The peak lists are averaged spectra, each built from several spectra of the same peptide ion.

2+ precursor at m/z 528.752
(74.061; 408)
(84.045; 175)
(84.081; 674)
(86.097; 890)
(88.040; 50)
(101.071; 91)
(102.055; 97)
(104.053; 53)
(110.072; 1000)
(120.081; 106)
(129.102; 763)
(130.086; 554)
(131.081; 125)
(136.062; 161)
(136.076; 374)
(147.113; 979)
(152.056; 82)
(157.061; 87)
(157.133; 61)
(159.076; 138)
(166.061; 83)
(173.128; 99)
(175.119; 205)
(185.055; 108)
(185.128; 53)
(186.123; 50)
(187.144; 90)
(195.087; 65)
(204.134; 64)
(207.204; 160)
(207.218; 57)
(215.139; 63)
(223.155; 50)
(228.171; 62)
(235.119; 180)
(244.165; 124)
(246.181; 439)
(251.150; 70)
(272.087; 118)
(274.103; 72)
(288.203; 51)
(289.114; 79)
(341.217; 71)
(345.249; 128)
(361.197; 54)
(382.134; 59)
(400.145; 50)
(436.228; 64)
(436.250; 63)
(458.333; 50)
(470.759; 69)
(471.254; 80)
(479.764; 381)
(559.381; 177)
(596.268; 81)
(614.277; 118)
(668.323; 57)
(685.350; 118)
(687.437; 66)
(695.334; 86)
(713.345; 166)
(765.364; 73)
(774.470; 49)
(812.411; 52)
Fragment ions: {"Imm-T": 74.061, "Imm-Q-NH3": 84.045, "Imm-K-NH3": 84.081, "Imm-L/I": 86.097, "Imm-D": 88.040, "Imm-Q": 101.071, "y1-H2O+": 129.102, "y1-NH3+": 130.086, "y1+": 147.113, "b2-H3PO4+": 185.055, "y2-H2O+": 228.171, "y2+": 246.181, "b3-H3PO4+": 272.087, "y3+": 345.249, "b4-H3PO4+": 400.145, "y8-H2O++": 436.250, "y4+": 458.333, "parent-H3PO4++": 479.764, "y5+": 559.381, "b6-H3PO4+": 614.277, "y6+": 687.437, "b7-H3PO4+": 713.345, "y7+": 774.470, "b8-H3PO4+": 812.411}
Plausible peptides:
- S(+79.97)DSQTLVVK - fairly confident, 85%
- SDS(+79.97)QTLVVK - doubtful, 10%
Chemical formula: C41H74N11O19P
Share of listed intensity explained: 58%
Protein: Glutamate 5-kinase (proB, P0A7B5)
Position in protein: 2-10
Taxon: Escherichia coli

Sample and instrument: This sample is of Escherichia coli origin. Ions fragmented via HCD.